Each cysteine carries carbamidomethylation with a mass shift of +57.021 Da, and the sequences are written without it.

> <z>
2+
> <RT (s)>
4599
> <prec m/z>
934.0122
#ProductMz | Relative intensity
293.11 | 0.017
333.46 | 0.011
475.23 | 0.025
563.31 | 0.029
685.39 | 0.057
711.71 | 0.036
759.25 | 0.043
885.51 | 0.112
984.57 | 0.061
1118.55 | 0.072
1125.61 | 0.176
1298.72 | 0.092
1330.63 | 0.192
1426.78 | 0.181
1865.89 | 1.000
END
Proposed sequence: NAAALGAWQVISPIAATGR, probability 90%
Elemental formula: C83H135N25O24; Calculated mass: 1866.0112 Da; Mass error: -0.7 ppm; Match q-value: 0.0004; Observed mass: 1866.010 Da
Peaks accounted for: 685.39 is y7+, 885.51 is y9+, 984.57 is y10+, 1298.72 is y12+, 1426.78 is y14+

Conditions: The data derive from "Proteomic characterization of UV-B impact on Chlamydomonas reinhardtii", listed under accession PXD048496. Organism(s): Chlamydomonas reinhardtii. Protease: trypsin. The data come from Q Exactive HF.